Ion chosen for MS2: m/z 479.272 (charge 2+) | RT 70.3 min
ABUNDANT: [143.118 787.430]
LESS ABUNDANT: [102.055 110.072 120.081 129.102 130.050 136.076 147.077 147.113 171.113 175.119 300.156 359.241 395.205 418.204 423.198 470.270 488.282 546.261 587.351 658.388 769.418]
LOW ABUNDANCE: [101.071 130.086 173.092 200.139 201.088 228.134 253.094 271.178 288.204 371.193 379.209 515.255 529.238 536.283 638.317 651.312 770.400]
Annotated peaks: {"y(1)": 175.12, "y(2)": 288.20, "y(3)": 359.24, "y(4)": 488.28, "y(5)": 587.35, "y(6)": 658.39, "y(7)": 787.43, "b(2)": 171.11, "b(3)": 300.16, "b(4)": 371.19, "y(2)-NH3": 271.18, "y(4)-H2O": 470.27, "y(7)-H2O": 769.42, "y(7)-NH3": 770.40, "a(2)": 143.12, "int(EA-CO)": 173.09, "int(EA)": 201.09, "imm(E)": 102.06}
Proposed peptide: GIEAVEAIR
Reliability: 99%
Formula: C41H72N12O14; Calculated monoisotopic mass: 956.5291 Da; Matched intensity: 62%; Backbone bonds with an ion: 7 of 8; Protein: TROVE domain-containing protein (DPMN_100593, A0A9D4LG75); Measured neutral mass: 956.529 Da; Order taken from the database: G1-I2

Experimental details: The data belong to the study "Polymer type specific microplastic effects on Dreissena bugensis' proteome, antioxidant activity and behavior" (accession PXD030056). The specimen is from Dreissena rostriformis bugensis. Sample conditions: material: digestive gland. Protease for the digest: trypsin. The instrument in this experiment was Q Exactive HF-X.